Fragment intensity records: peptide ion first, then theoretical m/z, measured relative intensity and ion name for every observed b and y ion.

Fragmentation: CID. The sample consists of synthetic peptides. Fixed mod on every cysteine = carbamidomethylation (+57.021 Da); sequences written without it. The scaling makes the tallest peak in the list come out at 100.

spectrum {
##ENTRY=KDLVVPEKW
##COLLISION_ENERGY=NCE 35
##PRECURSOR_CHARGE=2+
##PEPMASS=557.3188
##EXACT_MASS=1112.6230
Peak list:
205.10  33.3 <y1>
228.64  5.1 <b4^2>
244.13  50.5 <b2>
280.15  2.0 <y4^2>
326.71  1.0 <b6^2>
329.68  2.0 <y5^2>
333.19  61.6 <y2>
357.21  32.3 <b3>
435.76  2.0 <y7^2>
455.27  9.1 <b8^2>
456.28  60.6 <b4>
462.23  9.1 <y3>
493.27  1.0 <y8^2>
652.40  5.1 <b6>
658.36  100.0 <y5>
757.42  25.2 <y6>
781.45  70.7 <b7>
870.51  34.4 <y7>
909.54  88.9 <b8>
985.54  72.7 <y8>
}

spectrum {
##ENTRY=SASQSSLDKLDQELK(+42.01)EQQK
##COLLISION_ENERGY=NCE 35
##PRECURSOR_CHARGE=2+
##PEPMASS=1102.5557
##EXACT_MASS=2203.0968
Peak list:
374.17  1.0 <b4>
403.23  10.0 <y3>
461.20  3.0 <b5>
532.27  30.0 <y4>
548.23  3.0 <b6>
566.78  2.0 <b11^2>
630.81  2.0 <b12^2>
661.32  4.0 <b7>
695.33  2.0 <b13^2>
702.38  46.0 <y5>
714.89  5.0 <y11^2>
772.40  3.0 <y12^2>
776.34  20.0 <b8>
815.46  46.0 <y6>
828.94  6.0 <y13^2>
836.92  4.0 <b15^2>
872.46  14.0 <y14^2>
901.44  6.0 <b16^2>
904.44  10.0 <b9>
915.98  17.0 <y15^2>
944.50  32.0 <y7>
965.47  9.0 <b17^2>
980.01  7.0 <y16^2>
1017.52  50.0 <b10>
1023.52  64.0 <y17^2>
1029.50  22.0 <b18^2>
1059.04  13.0 <y18^2>
1072.56  91.0 <y8>
1132.55  100.0 <b11>
1187.59  76.0 <y9>
1260.61  19.0 <b12>
1300.67  62.0 <y10>
1389.65  23.0 <b13>
1428.77  74.0 <y11>
1502.73  30.0 <b14>
1543.80  32.0 <y12>
1656.88  17.0 <y13>
1672.84  30.0 <b15>
1743.91  7.0 <y14>
1801.88  25.0 <b16>
1830.94  3.0 <y15>
1929.94  9.0 <b17>
}

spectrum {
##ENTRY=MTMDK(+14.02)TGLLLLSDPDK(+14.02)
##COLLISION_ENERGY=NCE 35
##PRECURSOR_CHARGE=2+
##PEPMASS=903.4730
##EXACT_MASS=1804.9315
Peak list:
276.16  2.0 <y2>
373.21  83.0 <y3>
479.16  2.0 <b4>
488.24  2.0 <y4>
575.27  7.0 <y5>
621.27  3.0 <b5>
664.40  29.0 <y12^2>
688.35  8.0 <y6>
722.32  12.0 <b6>
779.34  3.0 <b7>
787.43  8.0 <y14^2>
801.44  9.0 <y7>
837.95  2.0 <y15^2>
892.43  6.0 <b8>
914.52  6.0 <y8>
1005.51  10.0 <b9>
1027.60  4.0 <y9>
1084.62  16.0 <y10>
1118.59  11.0 <b10>
1185.67  22.0 <y11>
1231.68  12.0 <b11>
1318.71  4.0 <b12>
1327.78  3.0 <y12>
1433.74  100.0 <b13>
1442.81  2.0 <y13>
1573.85  1.0 <y14>
1645.82  8.0 <b15>
}

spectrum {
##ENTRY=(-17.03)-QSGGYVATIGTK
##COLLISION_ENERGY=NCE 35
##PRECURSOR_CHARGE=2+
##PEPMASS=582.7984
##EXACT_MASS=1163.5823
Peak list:
248.16  5.0 <y2>
305.18  23.0 <y3>
313.11  5.0 <b4>
418.27  18.0 <y4>
426.74  4.0 <y8^2>
455.26  2.0 <y9^2>
476.18  52.0 <b5>
483.77  10.0 <y10^2>
519.31  28.0 <y5>
575.25  59.0 <b6>
590.35  100.0 <y6>
646.28  26.0 <b7>
689.42  55.0 <y7>
747.33  12.0 <b8>
852.48  5.0 <y8>
860.41  8.0 <b9>
917.44  9.0 <b10>
1018.48  9.0 <b11>
}

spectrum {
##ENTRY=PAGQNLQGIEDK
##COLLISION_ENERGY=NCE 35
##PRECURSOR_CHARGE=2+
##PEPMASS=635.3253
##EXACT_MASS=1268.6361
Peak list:
226.12  14.0 <b3>
262.14  27.0 <y2>
345.18  2.0 <y6^2>
354.18  23.0 <b4>
391.18  30.0 <y3>
401.72  4.0 <y7^2>
468.22  11.0 <b5>
504.27  30.0 <y4>
522.77  8.0 <y9^2>
551.28  15.0 <y10^2>
561.29  96.0 <y5>
581.30  31.0 <b6>
586.80  43.0 <y11^2>
689.35  41.0 <y6>
709.36  29.0 <b7>
766.38  12.0 <b8>
802.43  42.0 <y7>
879.47  31.0 <b9>
916.47  67.0 <y8>
1008.51  28.0 <b10>
1044.53  10.0 <y9>
1101.55  100.0 <y10>
1123.54  30.0 <b11>
1172.59  31.0 <y11>
}

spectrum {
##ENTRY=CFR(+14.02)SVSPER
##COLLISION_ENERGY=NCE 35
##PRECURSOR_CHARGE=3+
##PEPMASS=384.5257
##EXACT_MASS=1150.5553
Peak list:
175.12  8.0 <y1>
201.11  27.0 <y3^2>
239.62  1.0 <b3^2>
244.63  35.0 <y4^2>
283.13  6.0 <b4^2>
294.16  1.0 <y5^2>
304.16  10.0 <y2>
308.11  3.0 <b2>
332.67  60.0 <b5^2>
376.18  72.0 <b6^2>
401.21  100.0 <y3>
422.74  29.0 <y7^2>
424.71  2.0 <b7^2>
478.22  3.0 <b3>
488.25  96.0 <y4>
489.23  28.0 <b8^2>
496.27  8.0 <y8^2>
565.26  8.0 <b4>
587.31  2.0 <y5>
664.32  15.0 <b5>
674.35  1.0 <y6>
751.36  7.0 <b6>
}

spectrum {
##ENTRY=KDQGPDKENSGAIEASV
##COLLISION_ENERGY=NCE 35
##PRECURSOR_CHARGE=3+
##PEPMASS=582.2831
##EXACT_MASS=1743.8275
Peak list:
205.12  7.2 <y2>
244.13  1.0 <b2>
276.16  2.1 <y3>
405.20  3.1 <y4>
449.72  2.1 <b8^2>
506.74  2.1 <b9^2>
518.28  1.0 <y5>
550.25  2.1 <b10^2>
552.78  2.1 <y11^2>
614.28  5.2 <b12^2>
641.29  3.1 <b6>
670.83  17.5 <b13^2>
735.35  35.1 <b14^2>
751.36  1.0 <y15^2>
770.87  70.1 <b15^2>
808.87  2.1 <y16^2>
814.38  100.0 <b16^2>
}

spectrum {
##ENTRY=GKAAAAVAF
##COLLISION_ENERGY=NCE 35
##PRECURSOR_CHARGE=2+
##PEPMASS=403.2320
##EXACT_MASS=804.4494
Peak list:
166.09  64.0 <y1>
186.12  6.0 <b2>
237.12  62.0 <y2>
257.16  3.0 <b3>
285.17  2.0 <b7^2>
320.69  17.0 <b8^2>
328.20  13.0 <b4>
336.19  30.0 <y3>
470.27  39.0 <b6>
478.27  13.0 <y5>
569.34  76.0 <b7>
620.34  5.0 <y7>
640.38  100.0 <b8>
}

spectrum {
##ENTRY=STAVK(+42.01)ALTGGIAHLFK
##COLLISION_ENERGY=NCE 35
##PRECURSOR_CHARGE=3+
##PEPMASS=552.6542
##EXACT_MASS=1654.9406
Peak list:
189.09  7.0 <b2>
260.12  3.0 <b3>
272.67  1.0 <y4^2>
294.18  2.0 <y2>
308.18  1.0 <y5^2>
357.21  2.0 <b7^2>
359.19  4.0 <b4>
364.73  2.0 <y6^2>
407.27  2.0 <y3>
421.75  6.0 <y8^2>
464.76  1.0 <b10^2>
472.27  9.0 <y9^2>
521.30  4.0 <b11^2>
529.30  7.0 <b5>
544.32  19.0 <y4>
564.33  10.0 <y11^2>
600.34  1.0 <b6>
615.36  5.0 <y5>
649.39  32.0 <y12^2>
681.89  3.0 <b14^2>
698.92  39.0 <y13^2>
713.42  2.0 <b7>
728.45  2.0 <y6>
734.44  100.0 <y14^2>
755.42  4.0 <b15^2>
785.47  3.0 <y7>
814.47  2.0 <b8>
842.49  4.0 <y8>
943.54  3.0 <y9>
}

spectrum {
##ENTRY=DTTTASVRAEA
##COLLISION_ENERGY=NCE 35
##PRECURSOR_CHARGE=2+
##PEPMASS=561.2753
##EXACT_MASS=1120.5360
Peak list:
217.08  4.0 <b2>
219.10  3.0 <y2>
290.13  6.0 <y3>
318.13  2.0 <b3>
416.71  2.0 <b8^2>
419.18  8.0 <b4>
446.24  34.0 <y4>
452.23  7.0 <b9^2>
453.24  16.0 <y9^2>
490.21  23.0 <b5>
503.76  8.0 <y10^2>
516.75  100.0 <b10^2>
545.30  23.0 <y5>
577.25  9.0 <b6>
632.34  65.0 <y6>
676.31  8.0 <b7>
703.37  36.0 <y7>
804.42  20.0 <y8>
832.42  20.0 <b8>
903.45  13.0 <b9>
905.47  13.0 <y9>
1032.50  2.0 <b10>
}

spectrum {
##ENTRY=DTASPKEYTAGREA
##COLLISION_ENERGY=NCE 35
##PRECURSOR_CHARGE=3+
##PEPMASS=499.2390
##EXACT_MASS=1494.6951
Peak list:
217.08  23.1 <b2>
252.13  18.5 <y5^2>
288.12  4.6 <b3>
302.66  20.0 <y6^2>
375.20  23.1 <y3>
384.19  7.7 <y7^2>
432.22  100.0 <y4>
446.71  10.8 <b8^2>
448.71  4.6 <y8^2>
472.20  3.1 <b5>
503.26  58.4 <y5>
532.75  36.9 <b10^2>
561.26  33.8 <b11^2>
604.30  52.3 <y6>
639.31  3.1 <b12^2>
640.32  90.8 <y12^2>
690.84  3.1 <y13^2>
703.83  6.2 <b13^2>
729.34  9.2 <b7>
767.37  1.5 <y7>
892.40  12.3 <b8>
993.45  9.2 <b9>
}

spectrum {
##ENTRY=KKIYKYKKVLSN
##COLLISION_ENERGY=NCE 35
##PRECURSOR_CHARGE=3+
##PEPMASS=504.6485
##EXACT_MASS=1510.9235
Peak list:
220.09  3.0 <y2>
257.20  2.0 <b2>
280.67  4.0 <y5^2>
331.22  4.0 <b5^2>
333.18  1.0 <y3>
370.28  5.0 <b3>
412.76  5.0 <b6^2>
426.25  29.0 <y7^2>
432.25  28.0 <y4>
476.80  11.0 <b7^2>
490.30  7.0 <y8^2>
533.34  11.0 <b4>
540.85  2.0 <b8^2>
560.34  7.0 <y5>
571.83  13.0 <y9^2>
590.38  22.0 <b9^2>
628.37  47.0 <y10^2>
646.93  49.0 <b10^2>
661.44  8.0 <b5>
688.44  8.0 <y6>
690.44  33.0 <b11^2>
692.42  100.0 <y11^2>
824.50  3.0 <b6>
851.50  7.0 <y7>
979.59  1.0 <y8>
}